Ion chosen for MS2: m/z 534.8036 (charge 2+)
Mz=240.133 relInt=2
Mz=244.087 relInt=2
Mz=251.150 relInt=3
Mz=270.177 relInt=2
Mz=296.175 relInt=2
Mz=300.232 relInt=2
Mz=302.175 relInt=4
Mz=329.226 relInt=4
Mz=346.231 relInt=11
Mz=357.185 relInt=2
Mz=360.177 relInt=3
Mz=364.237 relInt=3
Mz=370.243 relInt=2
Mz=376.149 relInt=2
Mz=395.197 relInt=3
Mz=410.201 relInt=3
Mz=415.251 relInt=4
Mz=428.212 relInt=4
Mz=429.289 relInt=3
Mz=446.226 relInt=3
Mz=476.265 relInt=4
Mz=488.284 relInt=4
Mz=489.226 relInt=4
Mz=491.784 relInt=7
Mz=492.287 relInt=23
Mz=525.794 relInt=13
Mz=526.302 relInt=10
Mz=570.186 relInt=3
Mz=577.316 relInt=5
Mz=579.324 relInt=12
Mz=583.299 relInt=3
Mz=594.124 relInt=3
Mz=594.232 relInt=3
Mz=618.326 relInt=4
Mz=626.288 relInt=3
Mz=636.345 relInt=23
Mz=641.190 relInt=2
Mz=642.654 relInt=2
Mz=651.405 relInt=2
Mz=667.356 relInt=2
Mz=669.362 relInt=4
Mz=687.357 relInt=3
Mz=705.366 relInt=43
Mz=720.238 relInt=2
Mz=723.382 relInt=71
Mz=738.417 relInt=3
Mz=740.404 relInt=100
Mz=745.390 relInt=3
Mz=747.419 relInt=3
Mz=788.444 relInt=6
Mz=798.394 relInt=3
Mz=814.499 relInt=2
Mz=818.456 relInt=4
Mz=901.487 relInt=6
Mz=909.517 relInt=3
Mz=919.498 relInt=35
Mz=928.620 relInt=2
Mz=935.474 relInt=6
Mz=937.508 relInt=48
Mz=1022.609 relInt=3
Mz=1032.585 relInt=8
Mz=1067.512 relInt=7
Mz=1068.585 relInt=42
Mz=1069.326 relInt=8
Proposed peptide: HLLQSGSK(hib)L (90%)
Monoisotopic mass: 1067.5975 Da; Precursor mass error: -4.5 ppm; Share of listed intensity explained: 52%; Bonds covered: 7 of 8; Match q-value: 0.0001; Measured neutral mass: 1067.593 Da
Fragment ions: 251.150 (b2) | 346.231 (y2) | 364.237 (b3) | 415.251 (y3-H2O) | 446.226 (internal SGSK(hib)) | 492.287 (b4) | 525.794 (parent-H2O(2+)) | 526.302 (parent-NH3(2+)) | 577.316 (y5) | 579.324 (b5) | 618.326 (b6-H2O) | 636.345 (b6) | 687.357 (y6-H2O) | 705.366 (y6) | 723.382 (b7) | 818.456 (y7) | 909.517 (a8) | 919.498 (b8-H2O) | 937.508 (b8)

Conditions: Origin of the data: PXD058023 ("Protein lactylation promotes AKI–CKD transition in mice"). The origin of the sample is Mus musculus. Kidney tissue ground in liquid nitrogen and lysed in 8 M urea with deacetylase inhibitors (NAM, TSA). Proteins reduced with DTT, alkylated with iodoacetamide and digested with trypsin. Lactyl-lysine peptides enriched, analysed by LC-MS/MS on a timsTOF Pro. Sample details: material: kidney. Digestion was done with trypsin. What were the spectra measured on? timsTOF Pro. The peak lists were processed by MaxQuant, which moves fragments of known charge to their 1+ m/z.